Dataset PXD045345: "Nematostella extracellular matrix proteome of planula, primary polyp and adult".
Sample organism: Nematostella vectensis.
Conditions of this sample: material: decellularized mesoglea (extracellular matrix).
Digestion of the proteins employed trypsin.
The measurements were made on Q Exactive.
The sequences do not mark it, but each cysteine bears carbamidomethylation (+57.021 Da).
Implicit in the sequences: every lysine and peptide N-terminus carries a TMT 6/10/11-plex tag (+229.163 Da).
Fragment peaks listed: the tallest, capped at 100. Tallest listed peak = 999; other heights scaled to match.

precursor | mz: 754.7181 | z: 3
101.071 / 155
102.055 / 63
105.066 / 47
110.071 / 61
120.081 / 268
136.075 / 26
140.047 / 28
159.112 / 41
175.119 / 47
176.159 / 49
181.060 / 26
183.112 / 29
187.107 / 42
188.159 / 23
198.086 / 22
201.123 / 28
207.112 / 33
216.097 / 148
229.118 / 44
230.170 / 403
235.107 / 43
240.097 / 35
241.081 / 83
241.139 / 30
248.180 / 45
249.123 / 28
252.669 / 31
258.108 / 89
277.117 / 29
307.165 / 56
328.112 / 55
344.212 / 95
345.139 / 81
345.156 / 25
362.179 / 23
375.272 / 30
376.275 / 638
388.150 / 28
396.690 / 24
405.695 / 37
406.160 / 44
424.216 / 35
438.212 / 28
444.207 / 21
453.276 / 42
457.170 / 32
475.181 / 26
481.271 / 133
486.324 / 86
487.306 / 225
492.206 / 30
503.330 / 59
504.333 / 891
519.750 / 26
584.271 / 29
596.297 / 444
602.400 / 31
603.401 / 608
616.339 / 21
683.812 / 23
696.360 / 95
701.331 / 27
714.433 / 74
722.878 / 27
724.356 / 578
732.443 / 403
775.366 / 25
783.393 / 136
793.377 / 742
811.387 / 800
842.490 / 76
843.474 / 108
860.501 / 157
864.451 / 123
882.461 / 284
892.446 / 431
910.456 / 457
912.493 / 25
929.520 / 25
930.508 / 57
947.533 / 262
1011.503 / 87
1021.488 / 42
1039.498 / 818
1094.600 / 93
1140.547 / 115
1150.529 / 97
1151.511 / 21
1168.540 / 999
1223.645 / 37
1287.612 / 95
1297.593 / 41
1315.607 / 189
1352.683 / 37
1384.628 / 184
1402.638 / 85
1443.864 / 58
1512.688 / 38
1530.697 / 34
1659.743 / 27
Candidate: NHDQSVEEFSQEVQK
Estimated confidence: very high
Calculated monoisotopic mass: 2261.1330 Da | Explained intensity: 91% | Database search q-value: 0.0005 | Neutral mass: 2261.132 Da | Stretches of unproven order: none
Explained peaks: 101.071 immonium Q; 102.055 immonium E; 110.071 immonium H; 120.081 immonium F; 159.112 SV-CO internal; 187.107 SV internal; 198.086 QS-H2O internal; 201.123 VE-CO internal; 207.112 FS-CO internal; 216.097 QS internal; 229.118 VE internal; 230.170 intact tag; 235.107 FS internal; 240.097 QE-H2O internal; 241.139 b2++; 249.123 EF-CO internal; 252.669 y2++; 258.108 QE internal; 277.117 EF internal; 344.212 b1; 345.139 SQE internal; 376.275 y1; 388.150 EEF-H2O internal; 406.160 EEF internal; 444.207 QSVE internal; 453.276 a2; 481.271 b2; 486.324 y2-H2O; 487.306 y2-NH3; 492.206 EFSQ internal; 504.333 y2; 596.297 b3; 603.401 y3; 696.360 a4; 714.433 y4-H2O; 724.356 b4; 732.443 y4; 783.393 a5; 793.377 b5-H2O; 811.387 b5; 842.490 y5-H2O; 843.474 y5-NH3; 860.501 y5; 882.461 a6; 892.446 b6-H2O; 910.456 b6; 929.520 y6-H2O; 930.508 y6-NH3; 947.533 y6; 1011.503 a7; 1021.488 b7-H2O; 1039.498 b7; 1094.600 y7; 1140.547 a8; 1150.529 b8-H2O; 1151.511 b8-NH3; 1168.540 b8; 1223.645 y8; 1287.612 a9; 1297.593 b9-H2O; 1315.607 b9; 1352.683 y9; 1384.628 b10-H2O; 1402.638 b10; 1512.688 b11-H2O; 1530.697 b11; 1659.743 b12